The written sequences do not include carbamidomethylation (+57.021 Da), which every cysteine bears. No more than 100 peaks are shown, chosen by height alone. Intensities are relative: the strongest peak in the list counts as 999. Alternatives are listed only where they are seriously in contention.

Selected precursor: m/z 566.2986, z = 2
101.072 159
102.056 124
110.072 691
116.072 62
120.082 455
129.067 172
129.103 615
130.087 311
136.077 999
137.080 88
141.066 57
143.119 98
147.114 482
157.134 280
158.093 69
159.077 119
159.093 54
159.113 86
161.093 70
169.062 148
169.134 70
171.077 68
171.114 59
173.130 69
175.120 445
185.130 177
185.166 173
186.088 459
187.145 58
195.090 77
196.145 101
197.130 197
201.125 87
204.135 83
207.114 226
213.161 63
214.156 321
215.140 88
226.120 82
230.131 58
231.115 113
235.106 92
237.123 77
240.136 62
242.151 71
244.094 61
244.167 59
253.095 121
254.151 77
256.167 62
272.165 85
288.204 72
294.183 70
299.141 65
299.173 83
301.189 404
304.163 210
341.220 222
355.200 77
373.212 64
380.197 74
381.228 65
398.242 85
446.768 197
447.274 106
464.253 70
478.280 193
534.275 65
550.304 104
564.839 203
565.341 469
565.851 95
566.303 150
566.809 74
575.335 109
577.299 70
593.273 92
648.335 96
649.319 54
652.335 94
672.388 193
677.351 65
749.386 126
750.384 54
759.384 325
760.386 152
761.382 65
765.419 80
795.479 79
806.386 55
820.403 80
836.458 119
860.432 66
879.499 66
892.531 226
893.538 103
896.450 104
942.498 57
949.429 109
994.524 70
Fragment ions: y1 175.120; y2 304.163; y4 534.275; y6 759.384; y6++ 380.197; y7 860.432; b2 159.077; b3 272.165; b4 373.212; y1-NH3 158.093; b2-H2O 141.066; b3-H2O 254.151; b4-H2O 355.200; a3 244.167; imm Q 101.072; imm E 102.056; y6 M+1 760.386
Call: TGLTPQMVER (confidence 0.80)
Observed mass: 1130.583 Da

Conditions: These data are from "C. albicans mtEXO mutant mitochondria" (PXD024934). Sampled organism(s): Candida albicans. Sample details: material: isolated mitochondria; extract: FASP trypsin digest. For digestion, trypsin was used. MS2 spectra: HCD, acquired on LTQ Orbitrap Elite.